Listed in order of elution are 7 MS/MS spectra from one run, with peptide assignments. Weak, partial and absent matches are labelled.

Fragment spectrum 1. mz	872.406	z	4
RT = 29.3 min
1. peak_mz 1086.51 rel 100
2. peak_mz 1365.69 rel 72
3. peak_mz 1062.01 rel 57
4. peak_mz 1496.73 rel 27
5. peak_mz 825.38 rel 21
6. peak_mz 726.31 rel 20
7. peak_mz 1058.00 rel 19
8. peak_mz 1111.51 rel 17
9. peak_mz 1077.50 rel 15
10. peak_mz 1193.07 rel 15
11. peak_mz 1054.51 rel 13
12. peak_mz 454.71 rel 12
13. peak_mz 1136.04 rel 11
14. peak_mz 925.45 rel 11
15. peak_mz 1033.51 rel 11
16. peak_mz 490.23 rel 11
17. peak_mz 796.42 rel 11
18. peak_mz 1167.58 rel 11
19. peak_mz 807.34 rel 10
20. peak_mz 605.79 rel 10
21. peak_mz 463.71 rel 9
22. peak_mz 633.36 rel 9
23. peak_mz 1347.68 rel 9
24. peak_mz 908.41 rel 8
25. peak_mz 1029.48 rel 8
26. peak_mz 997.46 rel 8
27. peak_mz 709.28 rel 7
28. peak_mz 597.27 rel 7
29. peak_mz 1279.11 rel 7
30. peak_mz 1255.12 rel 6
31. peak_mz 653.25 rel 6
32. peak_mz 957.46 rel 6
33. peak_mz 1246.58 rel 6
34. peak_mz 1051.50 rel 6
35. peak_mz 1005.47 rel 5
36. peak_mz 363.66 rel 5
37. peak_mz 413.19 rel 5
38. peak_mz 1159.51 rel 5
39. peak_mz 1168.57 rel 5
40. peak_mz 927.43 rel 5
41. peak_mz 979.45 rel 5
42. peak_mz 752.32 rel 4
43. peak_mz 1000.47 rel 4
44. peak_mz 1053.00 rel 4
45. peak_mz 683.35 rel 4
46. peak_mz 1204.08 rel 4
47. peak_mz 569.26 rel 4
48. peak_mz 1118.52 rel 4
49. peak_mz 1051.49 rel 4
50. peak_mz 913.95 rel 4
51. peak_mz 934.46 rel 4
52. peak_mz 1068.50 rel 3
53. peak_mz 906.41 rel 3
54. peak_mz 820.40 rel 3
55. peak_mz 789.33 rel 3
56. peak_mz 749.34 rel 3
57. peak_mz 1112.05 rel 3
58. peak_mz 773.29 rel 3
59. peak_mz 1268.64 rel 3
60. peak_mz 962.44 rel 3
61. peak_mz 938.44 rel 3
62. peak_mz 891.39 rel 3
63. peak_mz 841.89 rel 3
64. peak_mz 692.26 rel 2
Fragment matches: 633.36 y6, 796.42 y7 +Y, 925.45 y8 +E, 1054.51 y9 +E, 1167.58 y10 +L, 1268.64 y11 +T, 1365.69 y12 +P, 683.35 y12²⁺, 1496.73 y13 +M, 1029.48 y18²⁺, 1058.00 y19²⁺ +G, 1086.51 y20²⁺ +G, 1159.51 b11, 1347.68 y12-H2O, 1077.50 y20-H2O²⁺
Ranked matches:
1) MVGENNEVTANVGGGSSSNK(+58.01)MPTLEEYGTNLTK (confidence 0.35)
2) another sequence or form (confidence 0.65)

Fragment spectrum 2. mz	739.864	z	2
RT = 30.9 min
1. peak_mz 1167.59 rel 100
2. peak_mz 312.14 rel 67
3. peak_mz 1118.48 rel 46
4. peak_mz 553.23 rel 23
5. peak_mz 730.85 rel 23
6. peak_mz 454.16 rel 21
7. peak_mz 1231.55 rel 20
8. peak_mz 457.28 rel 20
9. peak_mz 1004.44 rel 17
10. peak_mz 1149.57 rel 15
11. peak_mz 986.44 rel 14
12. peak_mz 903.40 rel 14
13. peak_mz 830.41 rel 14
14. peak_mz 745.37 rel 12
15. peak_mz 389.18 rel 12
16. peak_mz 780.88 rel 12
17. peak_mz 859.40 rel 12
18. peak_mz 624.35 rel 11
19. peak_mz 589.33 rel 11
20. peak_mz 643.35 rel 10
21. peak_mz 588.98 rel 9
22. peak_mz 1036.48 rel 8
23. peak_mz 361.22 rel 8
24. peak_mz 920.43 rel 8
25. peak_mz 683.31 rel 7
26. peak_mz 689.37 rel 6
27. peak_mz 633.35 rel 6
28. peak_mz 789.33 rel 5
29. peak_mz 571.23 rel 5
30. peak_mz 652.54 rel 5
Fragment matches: 633.35 y6, 1036.48 y9 +EE(-18.01)Y, 1149.57 y10 +L, 683.31 b6, 903.40 b8 +YG, 1004.44 b9 +T, 1118.48 b10 +N, 1231.55 b11 +L, 457.28 y4-H2O, 312.14 b3-H2O, 986.44 b9-H2O, 730.85 precursor-H2O²⁺
Ranked matches:
1) MPTLEE(-18.01)YGTNLTK (confidence 0.35)
2) MPTLE(-18.01)EYGTNLTK (confidence 0.35)
3) MPT(-18.01)LEEYGTNLTK (confidence 0.15)
4) another sequence or form (confidence 0.15)
The site of the modification is ambiguous.

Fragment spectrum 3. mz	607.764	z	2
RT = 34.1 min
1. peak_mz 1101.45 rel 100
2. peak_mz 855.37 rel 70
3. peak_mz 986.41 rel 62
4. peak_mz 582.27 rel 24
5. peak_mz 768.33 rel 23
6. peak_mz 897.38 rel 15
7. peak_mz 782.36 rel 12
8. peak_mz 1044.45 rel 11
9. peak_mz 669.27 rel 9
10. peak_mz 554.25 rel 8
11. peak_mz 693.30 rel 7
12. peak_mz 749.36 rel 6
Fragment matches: 582.27 y4, 768.33 y5 +E(+57.02), 855.37 y6 +S, 986.41 y7 +M, 1101.45 y8 +D
Ranked matches:
1) LDMSE(+57.02)FMER (confidence 0.75)
2) another sequence or form (confidence 0.25)

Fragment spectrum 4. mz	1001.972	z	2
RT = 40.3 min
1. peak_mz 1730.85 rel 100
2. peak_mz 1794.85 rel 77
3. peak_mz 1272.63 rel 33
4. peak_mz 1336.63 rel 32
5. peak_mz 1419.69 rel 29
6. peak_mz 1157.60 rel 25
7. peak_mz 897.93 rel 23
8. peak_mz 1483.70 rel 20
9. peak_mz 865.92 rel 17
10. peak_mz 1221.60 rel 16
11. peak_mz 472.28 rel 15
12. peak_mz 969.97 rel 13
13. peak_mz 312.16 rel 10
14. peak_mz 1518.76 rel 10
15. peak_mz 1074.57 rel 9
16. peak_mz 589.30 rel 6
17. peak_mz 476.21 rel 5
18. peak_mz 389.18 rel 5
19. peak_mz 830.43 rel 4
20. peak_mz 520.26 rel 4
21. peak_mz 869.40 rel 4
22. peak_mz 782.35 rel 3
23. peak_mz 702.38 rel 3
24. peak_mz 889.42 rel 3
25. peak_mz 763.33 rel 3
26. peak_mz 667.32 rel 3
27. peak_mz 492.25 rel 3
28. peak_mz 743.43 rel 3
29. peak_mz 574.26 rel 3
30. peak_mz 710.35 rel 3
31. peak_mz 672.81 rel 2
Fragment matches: 476.21 y4, 589.30 y5 +L, 702.38 y6 +I, 1074.57 y9 +MLQ, 1221.60 y10 +M(+15.99), 1336.63 y11 +N(+0.98), 1483.70 y12 +F, 1794.85 y15 +PDV, 897.93 y15²⁺, 520.26 b5, 667.32 b6 +F, 782.35 b7 +N(+0.98), 1157.60 y10-CH4SO, 1272.63 y11-CH4SO, 1419.69 y12-CH4SO, 1518.76 y13-CH4SO, 1730.85 y15-CH4SO, 865.92 y15-CH4SO²⁺, 889.42 y15-NH3²⁺, 969.97 precursor-CH4SO²⁺, 312.16 internal PDV
Ranked matches:
1) AHPDVFN(+0.98)M(+15.99)MLQILEDGR (confidence 0.95)
2) AHPDVFN(+0.98)MM(+15.99)LQILEDGR (confidence 0.05)
The site of the modification is ambiguous.

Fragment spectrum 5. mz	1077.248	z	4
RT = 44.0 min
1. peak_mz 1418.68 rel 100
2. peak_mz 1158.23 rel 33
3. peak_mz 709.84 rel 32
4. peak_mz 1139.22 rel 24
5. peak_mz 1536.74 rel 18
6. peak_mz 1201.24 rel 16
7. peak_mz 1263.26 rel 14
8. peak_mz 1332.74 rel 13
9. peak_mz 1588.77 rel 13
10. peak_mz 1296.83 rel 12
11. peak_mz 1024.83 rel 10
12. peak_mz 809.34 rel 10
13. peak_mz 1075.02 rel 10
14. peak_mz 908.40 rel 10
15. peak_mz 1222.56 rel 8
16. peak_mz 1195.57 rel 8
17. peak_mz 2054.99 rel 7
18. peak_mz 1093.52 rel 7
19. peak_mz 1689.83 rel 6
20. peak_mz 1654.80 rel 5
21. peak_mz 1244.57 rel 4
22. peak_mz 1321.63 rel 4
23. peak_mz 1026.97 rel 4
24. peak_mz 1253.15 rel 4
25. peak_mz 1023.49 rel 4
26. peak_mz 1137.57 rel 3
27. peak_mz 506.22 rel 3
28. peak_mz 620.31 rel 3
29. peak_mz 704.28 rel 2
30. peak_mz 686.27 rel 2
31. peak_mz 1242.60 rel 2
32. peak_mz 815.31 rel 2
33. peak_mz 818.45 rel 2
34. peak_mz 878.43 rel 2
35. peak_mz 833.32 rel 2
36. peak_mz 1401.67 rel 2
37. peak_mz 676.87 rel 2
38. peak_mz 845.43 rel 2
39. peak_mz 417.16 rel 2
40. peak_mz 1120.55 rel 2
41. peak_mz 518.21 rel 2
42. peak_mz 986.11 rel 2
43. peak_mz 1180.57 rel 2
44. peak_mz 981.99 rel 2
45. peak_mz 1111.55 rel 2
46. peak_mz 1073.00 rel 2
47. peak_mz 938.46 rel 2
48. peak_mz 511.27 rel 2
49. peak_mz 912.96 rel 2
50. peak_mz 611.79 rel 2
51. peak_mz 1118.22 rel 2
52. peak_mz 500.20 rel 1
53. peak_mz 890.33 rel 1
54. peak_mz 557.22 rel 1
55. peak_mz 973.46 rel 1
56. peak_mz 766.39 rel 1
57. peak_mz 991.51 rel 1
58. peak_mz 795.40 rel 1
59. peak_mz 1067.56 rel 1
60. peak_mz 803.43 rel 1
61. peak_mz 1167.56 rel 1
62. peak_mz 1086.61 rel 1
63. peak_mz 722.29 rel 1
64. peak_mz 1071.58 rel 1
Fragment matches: 506.22 y4, 722.29 y6 +TD, 809.34 y7 +S, 908.40 y8 +V, 795.40 y14²⁺, 1244.57 y33³⁺, 417.16 b4, 518.21 b5 +T, 704.28 b7 +GE, 833.32 b8 +E, 890.33 b9 +G, 1195.57 b33³⁺, 1401.67 y12-H2O, 973.46 y17-H2O²⁺, 500.20 b5-H2O, 557.22 b6-H2O, 686.27 b7-H2O, 815.31 b8-H2O, 1073.00 precursor-NH3⁴⁺
Ranked matches:
1) AESETGEEGPM(+15.99)VTESDIQHIVSSWTGIPVEK(+58.01)VSTDESDR (confidence 0.30)
2) another sequence or form (confidence 0.70)

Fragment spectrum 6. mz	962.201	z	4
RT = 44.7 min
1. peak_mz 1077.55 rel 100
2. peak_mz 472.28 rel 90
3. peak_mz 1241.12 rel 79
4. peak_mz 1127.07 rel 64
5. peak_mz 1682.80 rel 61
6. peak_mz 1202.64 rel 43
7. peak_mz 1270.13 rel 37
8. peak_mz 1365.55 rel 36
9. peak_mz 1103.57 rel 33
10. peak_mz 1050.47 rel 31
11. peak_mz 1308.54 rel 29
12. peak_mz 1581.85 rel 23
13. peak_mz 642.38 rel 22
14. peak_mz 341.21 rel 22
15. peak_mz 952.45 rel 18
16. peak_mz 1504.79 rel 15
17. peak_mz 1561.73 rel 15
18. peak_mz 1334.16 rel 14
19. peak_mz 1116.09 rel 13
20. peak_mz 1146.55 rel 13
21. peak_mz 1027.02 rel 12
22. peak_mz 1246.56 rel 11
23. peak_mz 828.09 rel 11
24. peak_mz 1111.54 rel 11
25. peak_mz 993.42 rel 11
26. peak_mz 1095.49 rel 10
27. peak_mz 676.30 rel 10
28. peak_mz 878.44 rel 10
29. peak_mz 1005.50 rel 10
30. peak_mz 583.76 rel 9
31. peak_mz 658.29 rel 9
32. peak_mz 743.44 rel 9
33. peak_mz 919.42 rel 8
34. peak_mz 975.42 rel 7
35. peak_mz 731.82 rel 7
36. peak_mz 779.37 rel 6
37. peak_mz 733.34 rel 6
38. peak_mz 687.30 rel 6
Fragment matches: 472.28 y4, 642.38 y6 +GI, 743.44 y7 +T, 1103.57 y10 +SSW, 1202.64 y11 +V, 1027.02 y18²⁺, 1077.55 y19²⁺ +T, 1127.07 y20²⁺ +V, 1241.12 y22²⁺ +PM, 1334.16 y24²⁺ +EG, 676.30 b6, 993.42 b9 +SET, 1308.54 b12 +GEE, 1365.55 b13 +G, 731.82 b14²⁺ +P, 658.29 b6-H2O, 975.42 b9-H2O
Ranked matches:
1) EMSKAESETGEEGPMVTES(+27.99)DIQHIVSSWTGIPVEK (confidence 0.35)
2) another sequence or form (confidence 0.65)

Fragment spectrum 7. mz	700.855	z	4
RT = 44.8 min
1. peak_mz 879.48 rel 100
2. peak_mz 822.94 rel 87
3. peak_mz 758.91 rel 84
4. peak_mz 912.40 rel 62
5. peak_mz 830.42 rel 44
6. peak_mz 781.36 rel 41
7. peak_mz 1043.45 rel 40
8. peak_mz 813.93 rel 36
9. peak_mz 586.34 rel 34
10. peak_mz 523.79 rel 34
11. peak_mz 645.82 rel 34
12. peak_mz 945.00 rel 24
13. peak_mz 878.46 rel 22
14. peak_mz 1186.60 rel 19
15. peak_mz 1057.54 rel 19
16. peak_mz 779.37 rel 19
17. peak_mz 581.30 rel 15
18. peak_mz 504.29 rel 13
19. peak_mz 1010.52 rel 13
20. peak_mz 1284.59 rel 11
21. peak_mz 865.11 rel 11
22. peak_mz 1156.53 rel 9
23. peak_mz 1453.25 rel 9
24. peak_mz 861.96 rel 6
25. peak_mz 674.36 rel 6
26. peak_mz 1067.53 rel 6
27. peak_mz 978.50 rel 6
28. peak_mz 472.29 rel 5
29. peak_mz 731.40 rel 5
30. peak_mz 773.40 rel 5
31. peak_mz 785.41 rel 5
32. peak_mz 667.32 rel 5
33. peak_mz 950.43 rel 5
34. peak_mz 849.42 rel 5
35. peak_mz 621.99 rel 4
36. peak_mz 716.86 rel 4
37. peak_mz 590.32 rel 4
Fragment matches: 504.29 y4, 523.79 y9²⁺, 581.30 y10²⁺ +D, 645.82 y11²⁺ +E, 758.91 y13²⁺ +IL, 822.94 y14²⁺ +Q, 879.48 y15²⁺ +L, 945.00 y16²⁺ +M, 1010.52 y17²⁺ +M, 1067.53 y18²⁺ +N, 667.32 b6, 781.36 b7 +N, 912.40 b8 +M, 1043.45 b9 +M, 1156.53 b10 +L, 1284.59 b11 +Q, 813.93 y14-H2O²⁺
Ranked matches:
1) AHPDVFNMMLQILEDGRLTDSK(+57.02)GR (confidence 0.35)
2) another sequence or form (confidence 0.65)

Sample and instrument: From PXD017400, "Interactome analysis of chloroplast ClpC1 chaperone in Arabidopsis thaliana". Source species: Arabidopsis thaliana. In vivo substrate trapping of the chloroplast chaperone CLPC1 in Arabidopsis thaliana. Rosette leaf extracts from plants expressing STREPII-tagged CLPC1 wild type or a Walker B trap mutant were affinity purified and analysed by gel-slice LC-MS/MS to find enriched interactors. Proteins were proteolysed with trypsin. Spectrometer: Q Exactive.